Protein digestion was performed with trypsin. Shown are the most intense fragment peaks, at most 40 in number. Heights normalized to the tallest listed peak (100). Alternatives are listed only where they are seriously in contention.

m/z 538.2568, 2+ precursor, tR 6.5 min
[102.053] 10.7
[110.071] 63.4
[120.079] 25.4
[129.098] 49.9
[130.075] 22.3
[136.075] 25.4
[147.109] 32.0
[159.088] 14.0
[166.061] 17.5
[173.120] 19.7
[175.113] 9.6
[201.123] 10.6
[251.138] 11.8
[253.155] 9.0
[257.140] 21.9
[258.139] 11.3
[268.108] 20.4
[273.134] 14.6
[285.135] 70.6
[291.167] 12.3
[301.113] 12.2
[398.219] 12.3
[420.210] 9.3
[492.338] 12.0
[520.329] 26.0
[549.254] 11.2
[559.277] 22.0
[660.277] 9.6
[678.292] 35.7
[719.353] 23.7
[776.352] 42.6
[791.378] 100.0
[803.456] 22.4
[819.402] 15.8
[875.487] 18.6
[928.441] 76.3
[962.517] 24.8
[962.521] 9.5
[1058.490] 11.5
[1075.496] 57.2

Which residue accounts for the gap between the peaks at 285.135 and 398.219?
Measured gap 113.084 versus residue mass 113.084: a match to leucine or isoleucine (L/I).

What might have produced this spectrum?
FHIEEEGSK (99%)

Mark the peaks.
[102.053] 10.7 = none
[110.071] 63.4 = imm. H
[120.079] 25.4 = imm. F
[129.098] 49.9 = none
[130.075] 22.3 = none
[136.075] 25.4 = none
[147.109] 32.0 = none
[159.088] 14.0 = none
[166.061] 17.5 = none
[173.120] 19.7 = none
[175.113] 9.6 = none
[201.123] 10.6 = none
[251.138] 11.8 = none
[253.155] 9.0 = none
[257.140] 21.9 = a2
[258.139] 11.3 = none
[268.108] 20.4 = none
[273.134] 14.6 = none
[285.135] 70.6 = b2
[291.167] 12.3 = y3
[301.113] 12.2 = none
[398.219] 12.3 = b3
[420.210] 9.3 = y4
[492.338] 12.0 = none
[520.329] 26.0 = none
[549.254] 11.2 = y5
[559.277] 22.0 = none
[660.277] 9.6 = none
[678.292] 35.7 = y6
[719.353] 23.7 = none
[776.352] 42.6 = none
[791.378] 100.0 = y7
[803.456] 22.4 = none
[819.402] 15.8 = none
[875.487] 18.6 = none
[928.441] 76.3 = y8
[962.517] 24.8 = none
[962.521] 9.5 = none
[1058.490] 11.5 = none
[1075.496] 57.2 = none

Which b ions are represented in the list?
b2 and b3.

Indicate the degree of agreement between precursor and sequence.
With a calculated m/z of 538.2564, the error comes to +0.8 ppm.